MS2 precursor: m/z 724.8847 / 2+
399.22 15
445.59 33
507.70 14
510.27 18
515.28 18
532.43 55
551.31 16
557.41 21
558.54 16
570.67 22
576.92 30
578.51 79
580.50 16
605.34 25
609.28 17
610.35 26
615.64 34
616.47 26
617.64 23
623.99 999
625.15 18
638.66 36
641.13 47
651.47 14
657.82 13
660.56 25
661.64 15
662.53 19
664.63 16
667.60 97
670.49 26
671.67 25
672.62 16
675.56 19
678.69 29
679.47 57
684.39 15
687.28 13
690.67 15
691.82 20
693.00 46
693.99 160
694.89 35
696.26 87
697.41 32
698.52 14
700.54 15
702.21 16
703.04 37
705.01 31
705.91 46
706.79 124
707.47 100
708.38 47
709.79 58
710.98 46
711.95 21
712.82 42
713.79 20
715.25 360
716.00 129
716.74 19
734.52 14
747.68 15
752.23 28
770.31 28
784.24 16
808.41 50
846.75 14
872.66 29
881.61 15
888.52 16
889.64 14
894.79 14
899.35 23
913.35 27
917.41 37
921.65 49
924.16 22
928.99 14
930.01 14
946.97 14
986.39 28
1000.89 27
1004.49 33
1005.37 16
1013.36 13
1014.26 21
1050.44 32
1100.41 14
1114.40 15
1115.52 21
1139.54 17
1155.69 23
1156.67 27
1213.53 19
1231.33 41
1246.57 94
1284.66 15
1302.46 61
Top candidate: TTPVELEFSQVAK - 0.99
Formula: C65H105N15O22 | Theoretical neutral mass: 1447.7559 Da | Precursor mass error: -0.7 ppm | Share of listed intensity explained: 36% | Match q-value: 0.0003 | Measured neutral mass: 1447.755 Da | Residues the ladder does not order: P3-V4, E5-L6, Q10-K13
Interpreted peaks:
- y5, 532.43
- y11^2, 623.99
- y6, 679.47
- parent-18^2, 716.00
- b7, 770.31
- y7, 808.41
- b8-18, 899.35
- b8, 917.41
- b9-18, 986.39
- b9, 1004.49
- b9+i, 1005.37
- y9, 1050.44
- b10-17, 1115.52
- y11, 1246.57

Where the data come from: Species in the dataset: Bathymodiolus thermophilus and Bathymodiolus azoricus. Sample conditions: material: gill tissue. Protease for the digest: trypsin. Fragments were measured at unit resolution, so match them within 0.5 m/z.